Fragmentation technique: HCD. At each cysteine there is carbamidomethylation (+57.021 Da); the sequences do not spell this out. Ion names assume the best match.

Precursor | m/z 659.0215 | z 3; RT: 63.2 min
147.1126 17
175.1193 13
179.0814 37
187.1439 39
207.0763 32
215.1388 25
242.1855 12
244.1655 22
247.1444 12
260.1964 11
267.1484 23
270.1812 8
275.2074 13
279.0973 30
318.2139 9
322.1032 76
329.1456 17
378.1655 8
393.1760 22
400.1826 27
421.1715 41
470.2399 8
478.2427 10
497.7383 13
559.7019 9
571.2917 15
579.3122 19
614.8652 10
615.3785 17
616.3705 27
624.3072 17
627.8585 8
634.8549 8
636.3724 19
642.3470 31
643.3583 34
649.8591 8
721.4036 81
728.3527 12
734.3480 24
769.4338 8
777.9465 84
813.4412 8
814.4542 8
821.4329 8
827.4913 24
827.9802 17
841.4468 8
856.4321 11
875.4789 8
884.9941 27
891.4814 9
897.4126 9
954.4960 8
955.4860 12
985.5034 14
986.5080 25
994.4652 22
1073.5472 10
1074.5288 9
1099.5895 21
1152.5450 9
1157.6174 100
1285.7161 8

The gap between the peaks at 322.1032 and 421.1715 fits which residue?
Peak-to-peak difference 99.0683; matches valine (V), residue mass 99.0684.

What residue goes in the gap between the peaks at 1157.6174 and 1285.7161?
The two peaks differ by 128.0987; this matches lysine (K), residue mass 128.0950.

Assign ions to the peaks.
147.1126 (y1), 179.0814 (a1), 207.0763 (b1), 242.1855 (internal LK), 270.1812 (internal VLG), 275.2074 (y2), 322.1032 (b2), 393.1760 (a3), 421.1715 (b3), 579.3122 (y10++), 643.3583 (y11++), 721.4036 (y13++), 769.4338 (y14-NH3++), 777.9465 (y14++), 875.4789 (y7), 884.9941 (y16++), 1157.6174 (y10), 1285.7161 (y11)

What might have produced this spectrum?
(carb)-YDVLGVKPNATQEELKK, 0.99

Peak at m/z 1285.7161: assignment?
The signal at m/z 1285.7161 corresponds to y11, namely the last 11 residues (KPNATQEELKK), charge 1+.

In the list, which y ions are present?
y1, y2, y7, y10, y11, y13, y14 and y16.